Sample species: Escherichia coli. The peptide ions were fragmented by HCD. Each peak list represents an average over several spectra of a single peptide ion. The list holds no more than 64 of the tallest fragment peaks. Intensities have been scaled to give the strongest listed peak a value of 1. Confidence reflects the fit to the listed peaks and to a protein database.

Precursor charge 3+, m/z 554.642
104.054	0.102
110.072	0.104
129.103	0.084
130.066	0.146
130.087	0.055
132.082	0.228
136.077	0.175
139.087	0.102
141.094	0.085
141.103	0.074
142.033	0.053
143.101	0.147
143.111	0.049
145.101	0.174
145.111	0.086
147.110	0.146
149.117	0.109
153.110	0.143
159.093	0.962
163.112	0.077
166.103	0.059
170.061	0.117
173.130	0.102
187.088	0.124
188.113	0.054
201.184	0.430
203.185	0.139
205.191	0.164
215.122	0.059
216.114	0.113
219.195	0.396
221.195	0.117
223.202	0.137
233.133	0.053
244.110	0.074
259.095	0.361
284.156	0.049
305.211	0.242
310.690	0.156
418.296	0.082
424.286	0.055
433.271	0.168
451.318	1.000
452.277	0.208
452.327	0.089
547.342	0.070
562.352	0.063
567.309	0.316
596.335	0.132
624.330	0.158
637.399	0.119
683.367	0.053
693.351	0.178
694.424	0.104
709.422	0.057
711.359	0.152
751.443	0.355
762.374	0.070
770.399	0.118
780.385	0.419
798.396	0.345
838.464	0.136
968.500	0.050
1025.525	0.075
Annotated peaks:
y1 +K(itraq8): 451.318
y2 +W: 637.399
y3 +G: 694.424
y4 +G: 751.443
b1 +(itraq8)-F: 452.277
b2 +D: 567.309
b3 +G: 624.330
b4 +S: 711.359
b5 +S: 798.396
b7 +IG: 968.500
b8 +G: 1025.525
y2-NH3^2: 310.690
b4-H2O: 693.351
b5-H2O: 780.385
a1: 424.286
a3: 596.335
a4: 683.367
a5: 770.399
int GW-CO: 216.114
int GW: 244.110
imm W: 159.093
intact tag: 305.211
y1+i: 452.327
Assignment: (itraq8)-FDGSSIGGWK(itraq8) 0.99
PTMs: an iTRAQ 8-plex tag on the N-terminus and an iTRAQ 8-plex tag on K10 | Explained intensity: 52%